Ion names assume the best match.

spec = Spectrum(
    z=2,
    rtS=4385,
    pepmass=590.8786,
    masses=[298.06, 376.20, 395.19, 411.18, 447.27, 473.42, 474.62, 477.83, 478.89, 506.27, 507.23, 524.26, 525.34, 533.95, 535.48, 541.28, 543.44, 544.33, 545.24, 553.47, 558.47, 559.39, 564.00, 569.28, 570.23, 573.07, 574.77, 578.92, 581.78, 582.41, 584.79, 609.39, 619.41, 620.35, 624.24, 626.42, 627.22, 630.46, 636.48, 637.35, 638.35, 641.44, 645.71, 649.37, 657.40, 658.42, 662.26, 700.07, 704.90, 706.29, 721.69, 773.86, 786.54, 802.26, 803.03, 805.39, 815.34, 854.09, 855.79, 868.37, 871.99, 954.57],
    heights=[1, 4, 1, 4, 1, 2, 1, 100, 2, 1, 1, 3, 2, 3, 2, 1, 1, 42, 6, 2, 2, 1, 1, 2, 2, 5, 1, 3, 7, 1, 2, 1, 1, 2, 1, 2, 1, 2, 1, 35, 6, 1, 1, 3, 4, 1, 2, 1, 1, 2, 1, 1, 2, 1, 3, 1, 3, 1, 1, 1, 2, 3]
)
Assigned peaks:
376.20,y1
477.83,y7^2
524.26,b5
544.33,y3
545.24,y3 iso1
620.35,b6-17
637.35,b6
638.35,b6 iso1
657.40,y4
658.42,y4 iso1
954.57,y7
Top candidate: LLPAELPAK(+229.16)
Confidence: near certain
Modified residues: a TMT 6/10/11-plex tag on K9; Theoretical neutral mass: 1179.7430 Da; Error: -0.3 ppm; Backbone bonds with an ion: 4 of 8; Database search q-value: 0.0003; From protein: DNA-dependent protein kinase catalytic subunit (PRKDC, P78527); Protein's organism: Homo sapiens; Precursor neutral mass: 1179.743 Da

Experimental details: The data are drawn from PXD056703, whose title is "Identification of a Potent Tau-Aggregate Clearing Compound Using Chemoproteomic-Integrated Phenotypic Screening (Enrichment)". The material is from Homo sapiens. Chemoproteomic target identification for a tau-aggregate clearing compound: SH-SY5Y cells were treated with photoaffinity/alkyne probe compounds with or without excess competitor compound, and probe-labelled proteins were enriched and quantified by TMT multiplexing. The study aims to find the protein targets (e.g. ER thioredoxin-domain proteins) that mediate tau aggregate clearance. The sample: strain: SH-SY5Y; material: cell lysate; extract: streptavidin enrichment of probe-labelled proteins. enzyme=trypsin. Measured on Orbitrap Fusion Lumos (CID). Fragment tolerance: 0.5 m/z.